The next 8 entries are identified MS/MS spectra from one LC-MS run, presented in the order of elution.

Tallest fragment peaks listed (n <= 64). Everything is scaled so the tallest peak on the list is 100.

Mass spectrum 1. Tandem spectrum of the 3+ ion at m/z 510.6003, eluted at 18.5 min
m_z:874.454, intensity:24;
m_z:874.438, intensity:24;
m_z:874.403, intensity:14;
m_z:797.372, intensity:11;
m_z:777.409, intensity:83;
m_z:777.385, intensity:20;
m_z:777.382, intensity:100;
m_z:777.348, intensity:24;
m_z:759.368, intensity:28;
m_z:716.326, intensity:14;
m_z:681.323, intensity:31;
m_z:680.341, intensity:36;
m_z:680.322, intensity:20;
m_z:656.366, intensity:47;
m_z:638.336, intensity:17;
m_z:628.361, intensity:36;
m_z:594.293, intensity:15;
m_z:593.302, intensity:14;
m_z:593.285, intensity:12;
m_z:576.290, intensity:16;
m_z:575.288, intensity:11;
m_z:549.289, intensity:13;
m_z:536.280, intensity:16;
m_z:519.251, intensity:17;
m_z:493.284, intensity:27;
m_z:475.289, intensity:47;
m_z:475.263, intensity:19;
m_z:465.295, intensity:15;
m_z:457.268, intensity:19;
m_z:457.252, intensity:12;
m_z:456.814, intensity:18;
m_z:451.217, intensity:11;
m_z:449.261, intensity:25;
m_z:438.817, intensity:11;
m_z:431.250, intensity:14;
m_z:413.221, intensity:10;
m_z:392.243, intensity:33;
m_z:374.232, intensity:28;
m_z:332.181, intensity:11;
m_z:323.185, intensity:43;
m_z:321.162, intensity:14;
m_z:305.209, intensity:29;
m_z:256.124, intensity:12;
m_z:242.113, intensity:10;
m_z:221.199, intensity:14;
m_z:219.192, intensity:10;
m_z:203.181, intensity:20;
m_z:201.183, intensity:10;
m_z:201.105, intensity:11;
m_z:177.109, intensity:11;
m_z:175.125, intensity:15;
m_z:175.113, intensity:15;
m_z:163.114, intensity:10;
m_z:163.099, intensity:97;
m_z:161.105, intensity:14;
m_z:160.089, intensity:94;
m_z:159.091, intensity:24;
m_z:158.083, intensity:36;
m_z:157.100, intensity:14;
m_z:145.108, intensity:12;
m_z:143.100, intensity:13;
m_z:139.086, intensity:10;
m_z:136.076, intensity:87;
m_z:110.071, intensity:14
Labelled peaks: imm. Y (136.076) | int. PSG (242.113) | cleaved tag (305.209) | b1 (392.243) | a2 (465.295) | y9^2+ (519.251) | y4 (536.280) | y5-H2O (575.288) | y5 (593.302) | a3 (628.361) | b3-H2O (638.336) | y7 (777.385) | y8 (874.438)
Proposed peptides:
- (+304.21)-STYPPSGPTYR: 99%
Precursor error: -2.5 ppm

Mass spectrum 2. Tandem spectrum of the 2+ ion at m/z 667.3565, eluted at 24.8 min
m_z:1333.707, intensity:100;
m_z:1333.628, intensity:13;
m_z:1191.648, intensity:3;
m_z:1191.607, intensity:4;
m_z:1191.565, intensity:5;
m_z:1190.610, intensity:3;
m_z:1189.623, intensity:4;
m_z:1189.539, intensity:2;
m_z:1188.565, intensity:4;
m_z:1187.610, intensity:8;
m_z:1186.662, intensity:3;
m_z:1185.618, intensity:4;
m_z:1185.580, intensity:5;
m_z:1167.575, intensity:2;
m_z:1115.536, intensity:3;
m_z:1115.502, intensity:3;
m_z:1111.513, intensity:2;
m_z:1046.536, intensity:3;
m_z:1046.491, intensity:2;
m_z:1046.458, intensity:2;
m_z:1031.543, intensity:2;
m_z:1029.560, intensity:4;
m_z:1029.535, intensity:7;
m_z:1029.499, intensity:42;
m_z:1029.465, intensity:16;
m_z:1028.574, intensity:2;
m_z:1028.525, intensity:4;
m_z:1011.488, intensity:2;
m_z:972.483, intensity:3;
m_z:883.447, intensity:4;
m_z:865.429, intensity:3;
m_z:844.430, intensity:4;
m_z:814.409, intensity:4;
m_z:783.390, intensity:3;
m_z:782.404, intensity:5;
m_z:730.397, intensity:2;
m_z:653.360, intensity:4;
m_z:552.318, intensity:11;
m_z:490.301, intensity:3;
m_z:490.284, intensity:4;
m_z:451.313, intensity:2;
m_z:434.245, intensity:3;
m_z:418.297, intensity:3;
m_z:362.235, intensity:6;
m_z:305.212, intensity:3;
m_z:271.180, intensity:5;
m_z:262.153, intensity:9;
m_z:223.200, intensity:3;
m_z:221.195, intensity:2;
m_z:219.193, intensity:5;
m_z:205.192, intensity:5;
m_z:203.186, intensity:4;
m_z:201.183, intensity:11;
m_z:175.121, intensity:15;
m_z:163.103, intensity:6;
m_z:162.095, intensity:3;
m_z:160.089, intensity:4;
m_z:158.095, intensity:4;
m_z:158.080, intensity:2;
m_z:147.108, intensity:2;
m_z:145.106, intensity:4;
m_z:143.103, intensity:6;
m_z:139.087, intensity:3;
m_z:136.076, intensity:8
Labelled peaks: imm. Y (136.076) | y1-NH3 (158.095) | y1 (175.121) | y2-NH3 (271.180) | cleaved tag (305.212) | b1 (362.235) | y3-NH3 (434.245) | b2 (490.284) | y4 (552.318) | b3 (653.360) | b4 (782.404) | y6 (844.430) | b5-H2O (865.429) | b5 (883.447) | y7 (972.483) | b6-H2O (1028.525) | b6-NH3 (1029.499) | p (1333.707)
Proposed peptides:
- (+304.21)-GQYETYLR: 99%
Precursor error: +0.3 ppm

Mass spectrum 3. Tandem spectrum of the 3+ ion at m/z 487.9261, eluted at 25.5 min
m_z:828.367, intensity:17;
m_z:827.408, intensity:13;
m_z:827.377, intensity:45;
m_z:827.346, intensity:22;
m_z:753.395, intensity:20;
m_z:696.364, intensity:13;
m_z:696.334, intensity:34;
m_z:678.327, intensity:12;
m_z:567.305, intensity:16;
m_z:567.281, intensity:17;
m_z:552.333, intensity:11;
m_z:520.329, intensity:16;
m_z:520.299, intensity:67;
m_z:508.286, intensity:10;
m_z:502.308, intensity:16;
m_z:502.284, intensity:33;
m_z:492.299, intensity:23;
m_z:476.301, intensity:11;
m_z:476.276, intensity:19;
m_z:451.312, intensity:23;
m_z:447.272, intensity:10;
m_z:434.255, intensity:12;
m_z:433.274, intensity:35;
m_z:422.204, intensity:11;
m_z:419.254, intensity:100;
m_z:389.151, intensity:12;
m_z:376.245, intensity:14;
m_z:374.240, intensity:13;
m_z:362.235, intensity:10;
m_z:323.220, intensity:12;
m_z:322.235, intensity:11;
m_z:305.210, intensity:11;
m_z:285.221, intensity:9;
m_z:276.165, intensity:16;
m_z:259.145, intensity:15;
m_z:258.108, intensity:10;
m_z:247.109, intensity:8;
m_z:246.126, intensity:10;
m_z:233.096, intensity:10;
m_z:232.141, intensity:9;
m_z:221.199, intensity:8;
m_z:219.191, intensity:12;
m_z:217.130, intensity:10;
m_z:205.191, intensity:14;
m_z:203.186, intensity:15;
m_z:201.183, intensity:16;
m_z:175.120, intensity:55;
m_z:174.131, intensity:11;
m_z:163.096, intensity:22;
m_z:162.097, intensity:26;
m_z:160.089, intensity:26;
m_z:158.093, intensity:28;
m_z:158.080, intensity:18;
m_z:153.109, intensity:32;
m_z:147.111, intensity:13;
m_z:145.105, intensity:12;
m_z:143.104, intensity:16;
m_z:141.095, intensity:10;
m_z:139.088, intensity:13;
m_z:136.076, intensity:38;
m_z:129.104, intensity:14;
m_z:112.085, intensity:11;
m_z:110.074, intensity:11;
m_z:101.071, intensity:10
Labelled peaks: imm. Q (101.071) | y1-NH3 (158.093) | y1 (175.120) | b1 (433.274) | y4 (508.286) | y6 (696.364) | y7 (753.395)
Proposed peptides:
- (+304.21)-QFEGSTSFVR: 90%
Precursor error: -0.1 ppm

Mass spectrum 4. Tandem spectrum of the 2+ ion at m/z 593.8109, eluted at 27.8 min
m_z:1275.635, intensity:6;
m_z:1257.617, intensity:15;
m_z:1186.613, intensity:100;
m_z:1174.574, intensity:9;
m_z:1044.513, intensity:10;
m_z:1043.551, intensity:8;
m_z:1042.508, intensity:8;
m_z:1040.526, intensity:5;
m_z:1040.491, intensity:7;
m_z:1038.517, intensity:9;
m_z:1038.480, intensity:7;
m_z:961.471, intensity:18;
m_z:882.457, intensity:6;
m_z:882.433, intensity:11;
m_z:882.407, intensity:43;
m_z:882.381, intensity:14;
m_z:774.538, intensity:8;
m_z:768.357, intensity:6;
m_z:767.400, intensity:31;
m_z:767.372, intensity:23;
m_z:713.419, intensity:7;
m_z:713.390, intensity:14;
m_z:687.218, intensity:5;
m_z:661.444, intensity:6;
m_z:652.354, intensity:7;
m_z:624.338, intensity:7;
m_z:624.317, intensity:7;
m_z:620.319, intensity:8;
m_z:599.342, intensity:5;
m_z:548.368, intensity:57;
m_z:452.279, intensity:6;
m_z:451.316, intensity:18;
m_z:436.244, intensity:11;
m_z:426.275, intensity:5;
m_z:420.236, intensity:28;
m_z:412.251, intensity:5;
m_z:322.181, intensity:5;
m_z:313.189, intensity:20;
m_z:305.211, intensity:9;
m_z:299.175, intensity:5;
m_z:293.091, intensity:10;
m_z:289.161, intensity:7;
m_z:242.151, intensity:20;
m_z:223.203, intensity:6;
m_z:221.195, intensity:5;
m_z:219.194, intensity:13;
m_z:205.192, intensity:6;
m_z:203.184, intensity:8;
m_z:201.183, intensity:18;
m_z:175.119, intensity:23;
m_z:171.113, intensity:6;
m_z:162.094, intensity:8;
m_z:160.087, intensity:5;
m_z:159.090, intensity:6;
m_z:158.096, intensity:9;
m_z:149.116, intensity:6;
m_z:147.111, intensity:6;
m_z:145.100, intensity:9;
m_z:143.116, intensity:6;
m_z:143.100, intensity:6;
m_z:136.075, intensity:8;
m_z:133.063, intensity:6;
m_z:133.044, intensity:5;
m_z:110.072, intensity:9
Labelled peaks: y1-NH3 (158.096) | y1 (175.119) | cleaved tag (305.211) | b1 (420.236) | y6 (620.319) | b3 (624.338) | y7 (767.400) | p (1186.613)
Proposed peptides:
- (+304.21)-DFGMSGLR: 85%
- (+304.21)-DM(+15.99)LANFR: 5%
Precursor error: -3.9 ppm

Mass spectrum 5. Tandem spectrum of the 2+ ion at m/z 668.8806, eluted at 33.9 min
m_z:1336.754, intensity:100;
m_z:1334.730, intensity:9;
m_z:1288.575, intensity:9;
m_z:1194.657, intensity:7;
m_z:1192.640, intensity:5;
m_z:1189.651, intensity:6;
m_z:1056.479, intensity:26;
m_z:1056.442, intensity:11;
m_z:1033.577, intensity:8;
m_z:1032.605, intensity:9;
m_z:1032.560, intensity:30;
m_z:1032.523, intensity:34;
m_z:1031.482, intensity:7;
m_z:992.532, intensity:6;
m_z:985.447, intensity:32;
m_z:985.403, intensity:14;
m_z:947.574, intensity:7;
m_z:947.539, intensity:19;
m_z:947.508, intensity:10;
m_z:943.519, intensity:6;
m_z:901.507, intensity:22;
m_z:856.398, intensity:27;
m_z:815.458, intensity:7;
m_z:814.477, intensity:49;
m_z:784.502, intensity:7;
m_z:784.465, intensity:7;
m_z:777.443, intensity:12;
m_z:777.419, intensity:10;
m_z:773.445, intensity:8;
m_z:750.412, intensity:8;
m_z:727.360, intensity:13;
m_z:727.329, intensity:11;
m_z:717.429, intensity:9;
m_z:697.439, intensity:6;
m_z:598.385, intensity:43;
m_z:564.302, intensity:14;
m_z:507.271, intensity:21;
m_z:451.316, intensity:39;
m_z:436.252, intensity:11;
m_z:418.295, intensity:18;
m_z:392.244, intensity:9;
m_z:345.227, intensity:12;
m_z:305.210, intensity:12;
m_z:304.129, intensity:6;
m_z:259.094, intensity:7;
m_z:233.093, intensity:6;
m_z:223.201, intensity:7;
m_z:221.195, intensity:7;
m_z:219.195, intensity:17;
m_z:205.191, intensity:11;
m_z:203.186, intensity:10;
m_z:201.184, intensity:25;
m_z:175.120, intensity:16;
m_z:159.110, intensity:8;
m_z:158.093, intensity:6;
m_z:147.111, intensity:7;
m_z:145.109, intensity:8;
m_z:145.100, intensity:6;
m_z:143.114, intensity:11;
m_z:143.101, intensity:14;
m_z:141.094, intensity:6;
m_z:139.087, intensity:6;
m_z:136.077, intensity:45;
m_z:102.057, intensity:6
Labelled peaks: y1-NH3 (158.093) | y1 (175.120) | cleaved tag (305.210) | y3 (345.227) | b1 (436.252) | b2 (564.302) | b4 (750.412) | y7 (773.445) | y8 (901.507) | b6 (992.532) | p (1336.754)
Proposed peptides:
- (+304.21)-MQSVIELGR: 90%
Precursor error: -1.6 ppm

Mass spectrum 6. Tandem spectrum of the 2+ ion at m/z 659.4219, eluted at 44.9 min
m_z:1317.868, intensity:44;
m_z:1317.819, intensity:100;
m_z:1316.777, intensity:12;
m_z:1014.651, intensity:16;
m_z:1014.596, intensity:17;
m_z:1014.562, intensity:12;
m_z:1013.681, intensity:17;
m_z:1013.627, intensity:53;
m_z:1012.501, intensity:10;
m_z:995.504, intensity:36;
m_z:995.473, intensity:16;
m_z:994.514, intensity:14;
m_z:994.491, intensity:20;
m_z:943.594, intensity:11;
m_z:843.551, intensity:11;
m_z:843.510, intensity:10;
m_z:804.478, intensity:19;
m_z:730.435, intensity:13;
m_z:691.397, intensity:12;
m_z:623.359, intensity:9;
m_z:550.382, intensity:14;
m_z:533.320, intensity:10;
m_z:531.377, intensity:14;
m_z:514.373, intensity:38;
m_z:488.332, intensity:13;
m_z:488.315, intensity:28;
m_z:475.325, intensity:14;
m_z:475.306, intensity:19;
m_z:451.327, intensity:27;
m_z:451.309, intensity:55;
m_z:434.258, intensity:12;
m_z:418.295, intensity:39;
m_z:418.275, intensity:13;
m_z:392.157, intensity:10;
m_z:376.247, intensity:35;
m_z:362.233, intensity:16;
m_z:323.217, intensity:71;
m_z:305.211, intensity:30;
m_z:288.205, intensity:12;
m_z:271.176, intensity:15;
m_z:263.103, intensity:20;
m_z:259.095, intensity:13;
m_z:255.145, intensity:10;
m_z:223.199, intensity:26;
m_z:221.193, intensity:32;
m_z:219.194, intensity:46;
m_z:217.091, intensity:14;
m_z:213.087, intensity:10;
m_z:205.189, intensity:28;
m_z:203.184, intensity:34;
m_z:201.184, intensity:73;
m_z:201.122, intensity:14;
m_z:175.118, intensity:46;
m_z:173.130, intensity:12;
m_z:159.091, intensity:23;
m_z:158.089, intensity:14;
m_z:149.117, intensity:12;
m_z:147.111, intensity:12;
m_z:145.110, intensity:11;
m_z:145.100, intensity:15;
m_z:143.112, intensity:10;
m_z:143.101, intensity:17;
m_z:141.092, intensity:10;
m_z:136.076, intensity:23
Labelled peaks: y1 (175.118) | y2-NH3 (271.176) | y2 (288.205) | cleaved tag (305.211) | b1 (376.247) | b2 (475.325) | y4 (514.373) | y6 (730.435) | b5 (804.478)
Proposed peptides:
- (+304.21)-AVITDILLR: 90%
Precursor error: -3.2 ppm

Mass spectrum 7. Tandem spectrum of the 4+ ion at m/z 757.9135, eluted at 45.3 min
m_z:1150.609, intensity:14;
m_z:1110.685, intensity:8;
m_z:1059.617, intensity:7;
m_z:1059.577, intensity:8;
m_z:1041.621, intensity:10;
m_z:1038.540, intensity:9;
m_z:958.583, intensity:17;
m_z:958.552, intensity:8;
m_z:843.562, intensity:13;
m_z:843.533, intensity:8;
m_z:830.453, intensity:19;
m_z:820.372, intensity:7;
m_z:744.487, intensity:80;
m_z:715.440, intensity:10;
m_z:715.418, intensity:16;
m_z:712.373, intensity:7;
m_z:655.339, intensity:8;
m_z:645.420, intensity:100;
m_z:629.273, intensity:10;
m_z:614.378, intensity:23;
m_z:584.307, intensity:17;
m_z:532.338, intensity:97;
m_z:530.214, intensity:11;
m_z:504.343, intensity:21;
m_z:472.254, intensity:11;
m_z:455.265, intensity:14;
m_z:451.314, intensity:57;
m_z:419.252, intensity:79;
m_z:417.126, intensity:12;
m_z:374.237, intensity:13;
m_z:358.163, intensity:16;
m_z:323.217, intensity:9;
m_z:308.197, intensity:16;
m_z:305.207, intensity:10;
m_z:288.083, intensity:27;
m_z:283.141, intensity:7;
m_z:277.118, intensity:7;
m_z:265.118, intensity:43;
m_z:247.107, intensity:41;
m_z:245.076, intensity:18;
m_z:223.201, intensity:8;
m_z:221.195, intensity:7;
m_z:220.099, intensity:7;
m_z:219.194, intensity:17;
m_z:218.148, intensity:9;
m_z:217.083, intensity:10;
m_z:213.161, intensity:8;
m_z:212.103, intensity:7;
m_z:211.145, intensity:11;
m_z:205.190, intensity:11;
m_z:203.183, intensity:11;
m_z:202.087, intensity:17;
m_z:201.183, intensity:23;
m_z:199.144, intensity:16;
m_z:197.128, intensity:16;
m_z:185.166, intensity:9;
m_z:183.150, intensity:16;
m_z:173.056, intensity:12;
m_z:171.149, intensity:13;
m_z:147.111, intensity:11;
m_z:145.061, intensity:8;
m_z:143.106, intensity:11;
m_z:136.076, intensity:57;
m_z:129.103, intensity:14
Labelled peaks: imm. Y (136.076) | int. VV-CO (171.149) | int. PI-CO (183.150) | int. LV-CO (185.166) | int. VV (199.144) | int. PI (211.145) | int. LV (213.161) | int. DT (217.083) | int. TY-H2O (247.107) | int. TY (265.118) | int. FE (277.118) | int. PPI (308.197) | b1 (419.252) | y1 (451.314) | int. PPIF (455.265) | a2 (504.343) | b2 (532.338) | int. PPIFE (584.307) | y2 (614.378) | b3 (645.420) | int. PPIFEA (655.339) | y3 (715.418) | b4 (744.487) | y4 (830.453) | b5 (843.562) | b6 (958.583) | b7-H2O (1041.621) | b7 (1059.617)
Proposed peptides:
- (+304.21)-NILVVDTPPIFEAGAQTQDTYK(+304.21): 99%
Precursor error: -4.3 ppm

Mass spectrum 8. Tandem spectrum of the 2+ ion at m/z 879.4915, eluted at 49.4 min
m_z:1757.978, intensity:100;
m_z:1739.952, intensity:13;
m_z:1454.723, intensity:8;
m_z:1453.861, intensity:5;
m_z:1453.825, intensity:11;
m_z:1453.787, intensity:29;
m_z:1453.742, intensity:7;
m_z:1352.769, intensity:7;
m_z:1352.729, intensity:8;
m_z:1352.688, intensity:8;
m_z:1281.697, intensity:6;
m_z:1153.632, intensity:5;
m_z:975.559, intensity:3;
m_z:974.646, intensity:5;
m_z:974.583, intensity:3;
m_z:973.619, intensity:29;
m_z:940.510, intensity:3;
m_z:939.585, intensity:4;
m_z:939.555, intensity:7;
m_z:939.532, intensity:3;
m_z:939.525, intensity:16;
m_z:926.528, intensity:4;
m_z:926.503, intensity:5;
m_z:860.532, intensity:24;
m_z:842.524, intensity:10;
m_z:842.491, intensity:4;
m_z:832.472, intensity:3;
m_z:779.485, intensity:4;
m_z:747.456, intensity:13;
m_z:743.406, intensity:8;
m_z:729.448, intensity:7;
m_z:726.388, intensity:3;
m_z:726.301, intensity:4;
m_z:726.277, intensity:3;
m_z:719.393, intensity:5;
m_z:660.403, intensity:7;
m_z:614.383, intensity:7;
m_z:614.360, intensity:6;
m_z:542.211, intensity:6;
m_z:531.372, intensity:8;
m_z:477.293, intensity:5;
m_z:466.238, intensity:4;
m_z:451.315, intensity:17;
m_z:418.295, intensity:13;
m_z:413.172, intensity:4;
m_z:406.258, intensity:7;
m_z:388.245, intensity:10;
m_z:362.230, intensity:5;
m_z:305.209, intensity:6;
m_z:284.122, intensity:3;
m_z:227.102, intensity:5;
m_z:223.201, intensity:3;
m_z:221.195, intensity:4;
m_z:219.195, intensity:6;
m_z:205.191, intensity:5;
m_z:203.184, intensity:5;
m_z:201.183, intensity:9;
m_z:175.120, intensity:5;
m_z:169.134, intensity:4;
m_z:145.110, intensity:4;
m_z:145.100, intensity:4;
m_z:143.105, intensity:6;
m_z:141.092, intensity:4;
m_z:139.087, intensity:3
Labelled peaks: y1 (175.120) | cleaved tag (305.209) | b1 (406.258) | y4 (466.238) | b2 (477.293) | b4 (719.393) | y6 (726.388) | b5 (832.472) | y8 (926.503) | y10 (1153.632) | y11 (1281.697) | y12 (1352.729) | p (1757.978)
Proposed peptides:
- (+304.21)-TAQNLSIFLGSFR: 90%
Precursor error: -5.4 ppm

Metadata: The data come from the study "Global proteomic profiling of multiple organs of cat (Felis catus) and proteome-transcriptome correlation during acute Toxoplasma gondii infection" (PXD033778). Sample species: Felis catus. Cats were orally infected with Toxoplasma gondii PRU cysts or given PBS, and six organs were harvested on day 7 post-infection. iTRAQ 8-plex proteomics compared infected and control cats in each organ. Recorded for this sample: time: 7 days post-infection. Digested with trypsin. The mass spectrometer was TripleTOF 5600.